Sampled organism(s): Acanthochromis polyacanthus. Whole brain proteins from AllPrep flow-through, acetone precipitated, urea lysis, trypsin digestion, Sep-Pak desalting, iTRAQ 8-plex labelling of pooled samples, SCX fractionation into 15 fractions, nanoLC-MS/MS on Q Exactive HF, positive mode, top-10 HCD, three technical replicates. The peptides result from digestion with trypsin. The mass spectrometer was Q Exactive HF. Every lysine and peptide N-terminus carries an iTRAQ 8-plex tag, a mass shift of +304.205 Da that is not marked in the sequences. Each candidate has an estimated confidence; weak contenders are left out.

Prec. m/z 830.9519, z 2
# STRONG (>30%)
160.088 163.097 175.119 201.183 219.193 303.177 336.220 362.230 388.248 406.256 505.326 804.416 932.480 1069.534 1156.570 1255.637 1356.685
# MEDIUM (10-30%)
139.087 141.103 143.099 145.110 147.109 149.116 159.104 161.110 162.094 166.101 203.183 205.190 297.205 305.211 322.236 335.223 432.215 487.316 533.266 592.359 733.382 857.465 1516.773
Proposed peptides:
1. TVSHQASLTEQR (near certain, 99%)
Mods: only the fixed ones; Molecular formula: C62[13C]7H117N22[15N]O24; Theoretical neutral mass: 1659.8847 Da; Error: +2.7 ppm; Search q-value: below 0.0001; Precursor neutral mass: 1659.889 Da; Residues whose order the peaks leave open: S7-L8
Ions assigned: 175.119 is y1 | 303.177 is y2 | 305.211 is cleaved tag | 406.256 is b1 | 432.215 is y3 | 487.316 is b2-H2O | 505.326 is b2 | 533.266 is y4 | 592.359 is b3 | 733.382 is y6 | 804.416 is y7 | 857.465 is b5 | 932.480 is y8 | 1069.534 is y9 | 1156.570 is y10 | 1255.637 is y11